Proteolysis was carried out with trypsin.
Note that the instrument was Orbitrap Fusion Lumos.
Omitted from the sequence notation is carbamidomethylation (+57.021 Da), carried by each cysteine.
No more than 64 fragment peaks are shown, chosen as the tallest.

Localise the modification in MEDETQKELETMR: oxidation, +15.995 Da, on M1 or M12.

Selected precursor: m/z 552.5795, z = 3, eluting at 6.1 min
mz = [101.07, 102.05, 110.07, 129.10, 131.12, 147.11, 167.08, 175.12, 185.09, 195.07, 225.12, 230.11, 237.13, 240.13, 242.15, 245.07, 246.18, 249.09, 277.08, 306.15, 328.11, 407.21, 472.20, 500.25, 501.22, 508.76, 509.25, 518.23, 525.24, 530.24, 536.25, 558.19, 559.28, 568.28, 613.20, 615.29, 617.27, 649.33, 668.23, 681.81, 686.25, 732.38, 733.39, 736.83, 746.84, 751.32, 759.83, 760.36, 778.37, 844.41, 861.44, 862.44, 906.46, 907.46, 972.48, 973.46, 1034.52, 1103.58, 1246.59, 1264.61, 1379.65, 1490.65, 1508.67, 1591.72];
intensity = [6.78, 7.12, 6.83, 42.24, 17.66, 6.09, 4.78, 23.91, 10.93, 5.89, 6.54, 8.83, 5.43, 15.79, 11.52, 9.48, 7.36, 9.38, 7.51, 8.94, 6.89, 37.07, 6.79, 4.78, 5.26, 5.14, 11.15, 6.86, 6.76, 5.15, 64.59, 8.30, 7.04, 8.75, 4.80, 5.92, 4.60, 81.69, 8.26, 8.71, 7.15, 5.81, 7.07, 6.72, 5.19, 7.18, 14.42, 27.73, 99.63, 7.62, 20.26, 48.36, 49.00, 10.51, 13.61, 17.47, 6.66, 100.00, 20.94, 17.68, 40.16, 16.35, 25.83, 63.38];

Placement on M1 fits y4 at 536.25, y5 at 649.33 and y6 at 778.37; placement on M12 does not. The modification sits at M1, so the peptide is M[Oxidation]EDETQKELETMR.

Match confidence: near certain, 99%
Ions assigned:
y1 175.12
y2 306.15
y3 407.21
y4 536.25
y5 649.33
y6 778.37
y7 906.46
y8 1034.52
y9++ 568.28
y10 1264.61
y11 1379.65
y12 1508.67
b2 277.08
y4-H2O 518.23
y6-H2O 760.36
y8-H2O++ 508.76
y8-NH3++ 509.25
y9-H2O++ 559.28
y10-H2O 1246.59
y11-NH3++ 681.81
y12-H2O 1490.65
b3-CH4SO 328.11
a2 249.09
internal TQ 230.11
internal ED 245.07
imm. Q 101.07
imm. E 102.05